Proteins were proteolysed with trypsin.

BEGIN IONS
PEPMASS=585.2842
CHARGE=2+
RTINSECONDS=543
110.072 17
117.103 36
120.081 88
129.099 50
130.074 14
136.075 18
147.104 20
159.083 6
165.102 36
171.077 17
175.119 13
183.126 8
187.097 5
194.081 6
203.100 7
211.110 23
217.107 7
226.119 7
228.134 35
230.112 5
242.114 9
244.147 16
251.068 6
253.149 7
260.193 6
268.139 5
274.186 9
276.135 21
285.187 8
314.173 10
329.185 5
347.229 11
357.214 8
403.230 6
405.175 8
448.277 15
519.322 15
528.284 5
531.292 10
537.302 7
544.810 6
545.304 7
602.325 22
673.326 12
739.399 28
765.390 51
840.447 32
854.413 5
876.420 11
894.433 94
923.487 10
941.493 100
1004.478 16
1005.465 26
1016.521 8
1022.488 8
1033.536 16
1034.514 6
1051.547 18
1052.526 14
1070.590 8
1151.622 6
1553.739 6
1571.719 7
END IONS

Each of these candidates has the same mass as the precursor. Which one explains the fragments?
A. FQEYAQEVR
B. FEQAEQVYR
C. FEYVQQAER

Candidate A. Count of matched b and y ions: 10 for A, 4 for B and 2 for C.

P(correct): 0.99
Ions assigned:
imm F: 120.081
imm Y: 136.075
y1: 175.119
y2: 274.186
b2: 276.135
y3: 403.230
b3: 405.175
y4: 531.292
y5: 602.325
y6: 765.390
y7-H2O: 876.420
y7: 894.433
y8-H2O: 1004.478
y8-NH3: 1005.465
y8: 1022.488
Apparently also in the isolation window: VQTTGYATSLK/2 at m/z 584.81, with b2 228.134, b3 329.185, y3 347.229, y4 448.277, y7 739.399, y8 840.447, y9 941.493